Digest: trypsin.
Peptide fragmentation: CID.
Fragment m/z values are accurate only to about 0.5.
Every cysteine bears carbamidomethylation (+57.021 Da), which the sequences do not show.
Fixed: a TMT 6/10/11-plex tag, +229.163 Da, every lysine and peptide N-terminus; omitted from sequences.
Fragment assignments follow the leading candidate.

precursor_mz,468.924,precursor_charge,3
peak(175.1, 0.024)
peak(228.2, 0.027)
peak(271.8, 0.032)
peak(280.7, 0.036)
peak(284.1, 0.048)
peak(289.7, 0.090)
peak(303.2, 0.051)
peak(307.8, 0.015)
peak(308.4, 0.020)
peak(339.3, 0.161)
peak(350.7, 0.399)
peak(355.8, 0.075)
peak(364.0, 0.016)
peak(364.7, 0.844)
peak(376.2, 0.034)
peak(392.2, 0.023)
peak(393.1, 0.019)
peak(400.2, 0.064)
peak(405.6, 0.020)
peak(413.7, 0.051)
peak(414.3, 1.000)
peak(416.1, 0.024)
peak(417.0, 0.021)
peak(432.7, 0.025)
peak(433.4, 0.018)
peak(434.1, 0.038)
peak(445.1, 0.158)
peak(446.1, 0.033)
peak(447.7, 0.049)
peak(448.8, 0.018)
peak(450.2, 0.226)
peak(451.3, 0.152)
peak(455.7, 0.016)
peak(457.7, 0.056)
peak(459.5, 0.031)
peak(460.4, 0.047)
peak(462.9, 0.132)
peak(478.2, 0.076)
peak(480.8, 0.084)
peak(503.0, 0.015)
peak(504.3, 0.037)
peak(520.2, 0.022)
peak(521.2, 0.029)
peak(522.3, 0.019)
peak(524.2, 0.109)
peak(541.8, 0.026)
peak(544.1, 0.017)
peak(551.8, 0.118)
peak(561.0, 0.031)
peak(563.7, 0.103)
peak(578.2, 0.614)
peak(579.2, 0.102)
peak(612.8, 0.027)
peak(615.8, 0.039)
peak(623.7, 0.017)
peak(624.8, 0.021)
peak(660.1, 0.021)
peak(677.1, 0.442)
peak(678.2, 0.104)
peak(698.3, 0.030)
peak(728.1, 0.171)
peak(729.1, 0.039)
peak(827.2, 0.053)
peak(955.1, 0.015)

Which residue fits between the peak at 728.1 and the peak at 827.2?
The residue mass of valine (V) is 99.1, which matches the gap of 99.1.

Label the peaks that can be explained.
175.1: y1, 303.2: y2, 450.2: y3, 578.2: y4, 289.7: y4++, 677.1: y5, 339.3: y5++, 480.8: y7++, 445.1: b2, 728.1: b4, 364.7: b4++, 827.2: b5, 414.3: b5++, 478.2: b6++, 551.8: b7++, 615.8: b8++, 524.2: b3-H2O, 462.9: precursor-H2O+++, 446.1: b2 13C, 579.2: y4 13C, 678.2: y5 13C, 729.1: b4 13C

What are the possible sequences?
SQPWVQFQR
Probability: 99%

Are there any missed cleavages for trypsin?
No.

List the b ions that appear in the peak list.
b2, b4, b5, b6, b7 and b8.